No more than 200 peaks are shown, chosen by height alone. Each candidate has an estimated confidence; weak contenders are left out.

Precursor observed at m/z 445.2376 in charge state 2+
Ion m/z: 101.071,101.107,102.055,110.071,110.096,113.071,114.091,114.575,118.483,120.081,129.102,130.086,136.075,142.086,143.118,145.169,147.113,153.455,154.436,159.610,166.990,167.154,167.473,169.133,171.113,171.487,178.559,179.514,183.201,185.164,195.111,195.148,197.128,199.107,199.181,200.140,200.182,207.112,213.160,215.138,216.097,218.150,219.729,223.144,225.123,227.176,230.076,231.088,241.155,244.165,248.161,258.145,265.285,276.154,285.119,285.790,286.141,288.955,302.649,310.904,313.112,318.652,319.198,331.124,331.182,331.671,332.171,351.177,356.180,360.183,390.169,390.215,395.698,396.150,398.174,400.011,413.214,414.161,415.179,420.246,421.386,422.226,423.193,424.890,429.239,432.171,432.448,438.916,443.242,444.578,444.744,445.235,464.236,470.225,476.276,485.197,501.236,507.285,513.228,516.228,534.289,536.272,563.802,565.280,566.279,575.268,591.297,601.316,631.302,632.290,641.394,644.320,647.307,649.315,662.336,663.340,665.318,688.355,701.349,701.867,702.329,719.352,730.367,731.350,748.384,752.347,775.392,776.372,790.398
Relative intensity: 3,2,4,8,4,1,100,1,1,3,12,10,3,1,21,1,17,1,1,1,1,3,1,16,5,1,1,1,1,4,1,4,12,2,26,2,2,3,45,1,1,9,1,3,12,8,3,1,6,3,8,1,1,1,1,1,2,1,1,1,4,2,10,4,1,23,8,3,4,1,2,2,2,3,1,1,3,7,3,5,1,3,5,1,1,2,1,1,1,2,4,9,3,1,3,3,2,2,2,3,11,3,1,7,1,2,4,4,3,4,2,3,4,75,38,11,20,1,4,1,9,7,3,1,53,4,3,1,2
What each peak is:
y1 +K 147.11
y2 +A 218.15
y3 +T 319.20
y4 +T 420.25
y5 +N 534.29
y6 +D 649.32
y7 +V 748.38
b1 +(+42.01)-V 142.09
b2 +V 241.16
b3 +D 356.18
b4 +N 470.23
y1-H2O 129.10
y1-NH3 130.09
y2-H2O 200.14
y6-H2O 631.30
y6-NH3 632.29
y7-H2O 730.37
y7-NH3 731.35
b2-H2O 223.14
a1 114.09
a2 213.16
p^2+ 445.24
int(NT) 216.10
int(DN) 230.08
int(DNT-H2O) 313.11
int(DNT) 331.12
int(DNTT) 432.17
imm K 101.11
Sequence: (+42.01)-VVDNTTAK
P(correct): 99%
Other possibilities: none found
PTMs: acetylation on the N-terminus; Calculated monoisotopic mass: 888.4553 Da; Share of listed intensity explained: 49%; Bonds covered: 7 of 7; Measured neutral mass: 888.461 Da

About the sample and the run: The sample was sourced from Homo sapiens. The protease here was trypsin. Fragment ions were generated by HCD.